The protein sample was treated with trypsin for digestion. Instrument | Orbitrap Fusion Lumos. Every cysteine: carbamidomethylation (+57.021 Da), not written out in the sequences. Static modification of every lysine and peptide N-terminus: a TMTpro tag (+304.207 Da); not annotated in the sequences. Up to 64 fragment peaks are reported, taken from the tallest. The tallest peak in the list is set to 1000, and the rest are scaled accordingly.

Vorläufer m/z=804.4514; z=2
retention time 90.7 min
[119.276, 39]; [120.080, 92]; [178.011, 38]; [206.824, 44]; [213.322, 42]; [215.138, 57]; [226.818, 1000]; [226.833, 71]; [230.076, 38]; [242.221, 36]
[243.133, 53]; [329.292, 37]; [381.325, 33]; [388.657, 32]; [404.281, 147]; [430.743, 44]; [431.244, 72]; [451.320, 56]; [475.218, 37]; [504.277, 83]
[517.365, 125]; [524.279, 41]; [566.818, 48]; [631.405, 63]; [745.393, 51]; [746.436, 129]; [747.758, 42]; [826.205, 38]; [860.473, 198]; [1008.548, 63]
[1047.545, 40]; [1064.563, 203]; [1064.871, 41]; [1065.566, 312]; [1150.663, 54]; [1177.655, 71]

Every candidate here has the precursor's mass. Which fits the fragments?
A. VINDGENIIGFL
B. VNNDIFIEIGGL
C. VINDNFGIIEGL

The answer is C. b and y ions with a match: 4 for A, 2 for B and 8 for C.

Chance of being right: 98%
Peak annotations: 1064.563: b(7) | 860.473: b(5) | 404.281: b(1) | 746.436: b(4) | 517.365: b(2) | 120.080: imm. F | 431.244: y(4) | 1177.655: b(8) | 631.405: b(3) | 1047.545: b(7)-NH3